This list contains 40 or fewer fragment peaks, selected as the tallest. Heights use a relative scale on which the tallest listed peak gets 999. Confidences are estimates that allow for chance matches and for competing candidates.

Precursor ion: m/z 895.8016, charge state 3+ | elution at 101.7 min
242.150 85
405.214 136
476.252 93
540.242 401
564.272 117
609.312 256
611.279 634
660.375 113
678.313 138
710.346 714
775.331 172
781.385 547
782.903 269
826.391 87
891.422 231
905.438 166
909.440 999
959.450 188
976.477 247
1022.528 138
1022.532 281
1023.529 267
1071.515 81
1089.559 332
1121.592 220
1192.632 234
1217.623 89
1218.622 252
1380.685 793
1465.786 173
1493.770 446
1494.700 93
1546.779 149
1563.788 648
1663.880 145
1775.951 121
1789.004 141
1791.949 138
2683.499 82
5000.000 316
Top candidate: FDTSLNNLAIQYLAVIQAVAYDSR (confident, 99%)
Modifications: none; Calculated mass: 2684.3810 Da; Explained intensity: 69%; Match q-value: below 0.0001; Neutral mass: 2684.383 Da
Fragment matches:
mz,ion
242.15,internal IQ
405.21,internal IQY
476.25,internal AIQY
540.24,y4
564.27,b5
611.28,y5
678.31,b6
710.35,y6
775.33,b7-NH3
781.39,y7
891.42,y8-H2O
905.44,b8
909.44,y8
959.45,b9-NH3
976.48,b9
1022.53,y9
1089.56,b10
1121.59,y10
1192.63,y11
1217.62,b11
1380.69,b12
1493.77,b13
1546.78,b14-H2O
1663.88,b15

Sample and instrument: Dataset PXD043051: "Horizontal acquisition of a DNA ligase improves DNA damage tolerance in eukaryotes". Sample origin: Adineta vaga. Experimental condition: material: whole animal soluble protein extract. Cleavage enzyme: trypsin. Acquisition instrument: timsTOF Pro.